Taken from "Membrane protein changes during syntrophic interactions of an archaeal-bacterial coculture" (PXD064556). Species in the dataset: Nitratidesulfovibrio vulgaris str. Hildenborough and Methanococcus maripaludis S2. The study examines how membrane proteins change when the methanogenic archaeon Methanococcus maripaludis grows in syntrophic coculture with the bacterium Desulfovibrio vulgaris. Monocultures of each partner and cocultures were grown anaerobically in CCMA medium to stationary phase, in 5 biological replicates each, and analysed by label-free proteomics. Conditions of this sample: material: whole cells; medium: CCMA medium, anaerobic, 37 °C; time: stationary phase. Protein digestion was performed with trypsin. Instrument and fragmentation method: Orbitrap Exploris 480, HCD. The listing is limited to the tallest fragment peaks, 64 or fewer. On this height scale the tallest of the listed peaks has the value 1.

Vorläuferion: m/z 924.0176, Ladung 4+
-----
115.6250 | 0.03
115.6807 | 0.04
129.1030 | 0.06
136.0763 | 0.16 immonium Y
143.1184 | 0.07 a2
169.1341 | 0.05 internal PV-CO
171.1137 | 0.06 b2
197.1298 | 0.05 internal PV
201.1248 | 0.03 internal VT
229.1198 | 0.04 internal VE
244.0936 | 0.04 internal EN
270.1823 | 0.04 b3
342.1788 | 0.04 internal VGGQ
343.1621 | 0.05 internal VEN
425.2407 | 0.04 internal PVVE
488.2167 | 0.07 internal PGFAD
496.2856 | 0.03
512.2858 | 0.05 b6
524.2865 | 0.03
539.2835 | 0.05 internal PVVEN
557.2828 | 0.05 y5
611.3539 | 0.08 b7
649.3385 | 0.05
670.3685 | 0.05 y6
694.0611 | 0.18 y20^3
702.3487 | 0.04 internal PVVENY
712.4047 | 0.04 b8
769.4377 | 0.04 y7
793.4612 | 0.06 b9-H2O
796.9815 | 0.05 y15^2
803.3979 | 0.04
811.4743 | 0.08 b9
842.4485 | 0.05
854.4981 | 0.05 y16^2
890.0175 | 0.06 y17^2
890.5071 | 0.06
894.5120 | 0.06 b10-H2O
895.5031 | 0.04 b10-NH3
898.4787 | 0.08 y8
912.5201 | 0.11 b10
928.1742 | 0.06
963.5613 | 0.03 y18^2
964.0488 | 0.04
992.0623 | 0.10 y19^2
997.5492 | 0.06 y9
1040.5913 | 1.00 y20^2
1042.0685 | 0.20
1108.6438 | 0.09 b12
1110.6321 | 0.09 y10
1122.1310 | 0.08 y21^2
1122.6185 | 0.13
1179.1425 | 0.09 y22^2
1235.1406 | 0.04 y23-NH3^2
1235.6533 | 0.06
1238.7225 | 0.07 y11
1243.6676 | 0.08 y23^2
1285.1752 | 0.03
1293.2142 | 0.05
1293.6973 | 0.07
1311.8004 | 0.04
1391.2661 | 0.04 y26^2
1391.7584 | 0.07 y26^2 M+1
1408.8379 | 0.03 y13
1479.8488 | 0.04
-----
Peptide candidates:
1. GIVGGQVTVTPVVENYPGFADIAGIKLVEVLSSHAR - 90%
Formula: C167H270N44O50
Protein's organism: Nitratidesulfovibrio vulgaris
Precursor neutral mass: 3692.041 Da
Order not fixed by the main ion series: G1-I2, G4-Q6, P11-V12, I22-A23, G24-I25, S32-R36